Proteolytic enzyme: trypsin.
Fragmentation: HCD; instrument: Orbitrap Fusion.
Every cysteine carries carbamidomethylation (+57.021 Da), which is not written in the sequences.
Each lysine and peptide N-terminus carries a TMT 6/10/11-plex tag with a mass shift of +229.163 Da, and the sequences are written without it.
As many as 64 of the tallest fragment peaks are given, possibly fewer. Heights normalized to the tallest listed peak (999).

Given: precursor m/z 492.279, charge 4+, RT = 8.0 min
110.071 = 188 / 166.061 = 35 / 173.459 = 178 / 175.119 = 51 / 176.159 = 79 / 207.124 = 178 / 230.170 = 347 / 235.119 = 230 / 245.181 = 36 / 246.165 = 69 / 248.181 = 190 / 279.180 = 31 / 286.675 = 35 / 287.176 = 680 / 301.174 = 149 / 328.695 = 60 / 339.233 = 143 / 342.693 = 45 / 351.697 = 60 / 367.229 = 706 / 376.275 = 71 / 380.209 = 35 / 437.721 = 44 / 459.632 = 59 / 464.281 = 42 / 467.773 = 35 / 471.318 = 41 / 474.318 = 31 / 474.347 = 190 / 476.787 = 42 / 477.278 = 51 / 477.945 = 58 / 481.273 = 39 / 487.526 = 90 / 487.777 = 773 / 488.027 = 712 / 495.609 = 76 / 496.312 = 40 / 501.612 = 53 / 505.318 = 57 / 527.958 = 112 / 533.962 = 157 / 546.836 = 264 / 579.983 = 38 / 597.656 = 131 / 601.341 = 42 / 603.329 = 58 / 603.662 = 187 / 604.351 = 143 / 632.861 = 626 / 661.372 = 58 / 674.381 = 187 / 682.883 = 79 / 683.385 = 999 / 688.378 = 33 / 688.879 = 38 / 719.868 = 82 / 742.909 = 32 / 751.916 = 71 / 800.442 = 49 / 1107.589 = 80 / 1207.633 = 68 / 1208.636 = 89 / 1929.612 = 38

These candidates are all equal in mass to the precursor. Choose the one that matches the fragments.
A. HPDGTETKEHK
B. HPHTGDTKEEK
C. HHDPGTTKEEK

Answer: B

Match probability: 99%
Peak assignments: 376.275 = y1+, 505.318 = y2+, 496.312 = y4++, 546.836 = y5++, 604.351 = y6++, 632.861 = y7++, 683.385 = y8++, 751.916 = y9++, 501.612 = y9+++, 800.442 = y10++, 533.962 = y10+++, 367.229 = b1+, 464.281 = b2+, 601.341 = b3+, 301.174 = b3++, 351.697 = b4++, 380.209 = b5++, 437.721 = b6++, 674.381 = y8-H2O++, 742.909 = y9-H2O++, 342.693 = b4-H2O++, 339.233 = a1+, 487.777 = p-H2O++++, 488.027 = p-NH3++++, 207.124 = internal PH-CO, 235.119 = internal PH, 110.071 = imm H, 230.170 = intact tag